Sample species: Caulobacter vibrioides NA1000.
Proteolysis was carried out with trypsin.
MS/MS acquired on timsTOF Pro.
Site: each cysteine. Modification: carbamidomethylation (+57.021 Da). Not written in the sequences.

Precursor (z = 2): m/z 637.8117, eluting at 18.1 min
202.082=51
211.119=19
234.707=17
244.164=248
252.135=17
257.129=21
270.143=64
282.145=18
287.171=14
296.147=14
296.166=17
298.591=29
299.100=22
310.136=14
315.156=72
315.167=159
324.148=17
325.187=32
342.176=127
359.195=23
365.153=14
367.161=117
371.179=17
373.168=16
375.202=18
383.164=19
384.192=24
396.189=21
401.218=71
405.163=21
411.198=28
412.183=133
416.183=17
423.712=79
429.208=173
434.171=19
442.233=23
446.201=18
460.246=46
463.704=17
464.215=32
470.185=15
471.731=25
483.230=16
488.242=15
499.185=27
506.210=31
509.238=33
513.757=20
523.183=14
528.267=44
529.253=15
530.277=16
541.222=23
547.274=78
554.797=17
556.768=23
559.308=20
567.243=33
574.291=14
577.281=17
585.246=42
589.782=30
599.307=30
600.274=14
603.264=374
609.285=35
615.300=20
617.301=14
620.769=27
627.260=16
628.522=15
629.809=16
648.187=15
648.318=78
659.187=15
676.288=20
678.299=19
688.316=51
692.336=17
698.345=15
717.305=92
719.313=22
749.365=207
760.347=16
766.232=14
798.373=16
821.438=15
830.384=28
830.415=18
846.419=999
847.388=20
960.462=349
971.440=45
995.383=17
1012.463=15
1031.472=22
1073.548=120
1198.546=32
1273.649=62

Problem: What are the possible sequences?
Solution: {"SNLNPTTSTDPK": "99%"}

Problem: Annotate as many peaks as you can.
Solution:
y2: 244.164
y3: 359.195
y4: 460.246
y5: 547.274
y6: 648.318
y7: 749.365
y8: 846.419
y8^2+: 423.712
y9: 960.462
y10: 1073.548
b2: 202.082
b3: 315.167
b4: 429.208
b10: 1031.472
y4-18: 442.233
y5-18: 529.253
y9-18^2+: 471.731
y10-18^2+: 528.267
b4-18: 411.198
b4-17: 412.183
b5-17: 509.238
b8-17: 798.373
a3: 287.171
a4: 401.218
int. LNP: 325.187
int. NLN: 342.176
int. TSTD: 405.163
int. PTTSTD: 603.264

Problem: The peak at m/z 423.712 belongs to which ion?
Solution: m/z 423.712, ion y8^2+, the last 8 residues (PTTSTDPK), charge 2+.

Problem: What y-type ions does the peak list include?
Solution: y2, y3, y4, y5, y6, y7, y8, y9 and y10.